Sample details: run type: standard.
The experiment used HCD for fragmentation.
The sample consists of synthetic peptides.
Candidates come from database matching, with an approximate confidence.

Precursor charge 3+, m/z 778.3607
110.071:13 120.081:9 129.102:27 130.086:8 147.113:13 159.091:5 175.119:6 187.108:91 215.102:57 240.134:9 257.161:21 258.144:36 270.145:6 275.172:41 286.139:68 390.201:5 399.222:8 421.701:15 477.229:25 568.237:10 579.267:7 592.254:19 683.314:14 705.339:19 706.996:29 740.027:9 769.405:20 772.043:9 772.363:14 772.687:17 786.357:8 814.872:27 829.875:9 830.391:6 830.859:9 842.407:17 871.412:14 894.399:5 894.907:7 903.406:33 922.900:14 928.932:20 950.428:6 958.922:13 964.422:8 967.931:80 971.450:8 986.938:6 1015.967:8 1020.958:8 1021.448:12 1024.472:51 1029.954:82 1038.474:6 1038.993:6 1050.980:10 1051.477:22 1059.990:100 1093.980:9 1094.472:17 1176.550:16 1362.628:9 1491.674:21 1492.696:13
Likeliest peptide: DVAIEFSREEWEHLDSDQK
ID confidence: confident
Modified residues: none | Molecular formula: C101H149N27O37 | Calculated monoisotopic mass: 2332.0608 Da | Observed mass: 2332.060 Da
Matched peaks: imm. H 110.071 | imm. F 120.081 | y1-H2O 129.102 | y1-NH3 130.086 | y1 147.113 | imm. W 159.091 | a2 187.108 | b2 215.102 | y2-H2O 257.161 | a3 258.144 | y2 275.172 | b3 286.139 | y3 390.201 | b4 399.222 | y7++ 421.701 | y4 477.229 | y9++ 579.267 | y5 592.254 | y16+++ 683.314 | y6 705.339 | y17+++ 706.996 | precursor-H2O+++ 772.363 | precursor-NH3+++ 772.687 | y12++ 786.357 | b13++ 814.872 | y13++ 829.875 | y7 842.407 | b14++ 871.412 | y14-H2O++ 894.399 | y14-H2O++ iso1 894.907 | y14++ 903.406 | b15++ 928.932 | y15-H2O++ 958.922 | y15++ 967.931 | y8 971.450 | y16-NH3++ 1015.967 | b17-H2O++ 1020.958 | b17-NH3++ 1021.448 | y16++ 1024.472 | b17++ 1029.954 | y17-H2O++ 1050.980 | y17-NH3++ 1051.477 | y17++ 1059.990 | b18++ 1093.980 | b18++ iso1 1094.472 | b10 1176.550 | b11 1362.628 | b12 1491.674